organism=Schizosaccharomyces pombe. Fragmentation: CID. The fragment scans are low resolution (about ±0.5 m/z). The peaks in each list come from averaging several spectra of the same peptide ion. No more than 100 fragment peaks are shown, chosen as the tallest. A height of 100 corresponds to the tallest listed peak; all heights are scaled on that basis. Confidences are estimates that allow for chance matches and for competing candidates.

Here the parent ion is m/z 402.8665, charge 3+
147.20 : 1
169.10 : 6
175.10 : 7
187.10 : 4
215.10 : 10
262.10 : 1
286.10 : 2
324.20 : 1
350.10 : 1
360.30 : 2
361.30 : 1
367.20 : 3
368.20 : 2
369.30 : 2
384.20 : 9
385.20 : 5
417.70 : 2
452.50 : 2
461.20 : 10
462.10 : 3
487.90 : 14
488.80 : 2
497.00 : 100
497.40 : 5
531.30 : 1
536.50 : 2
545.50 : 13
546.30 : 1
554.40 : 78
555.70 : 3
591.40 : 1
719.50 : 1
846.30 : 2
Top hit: VDASDKETVDK (prob. 0.99)
Modified residues: none | Calculated monoisotopic mass: 1205.5776 Da | Explained intensity: 80% | Bond coverage: 6 of 10 | From protein: Probable heat shock protein ssa2 (ssa2, O59855) | Location: 560-570
Interpreted peaks: y9++ at 497.00; y10++ at 554.40; y9-H2O++ at 487.90; y10-H2O++ at 545.50; y8++ at 461.20; b2 at 215.10; a2 at 187.10; y7++ at 417.70; y6++ at 360.30; b8 at 846.30; b3 at 286.10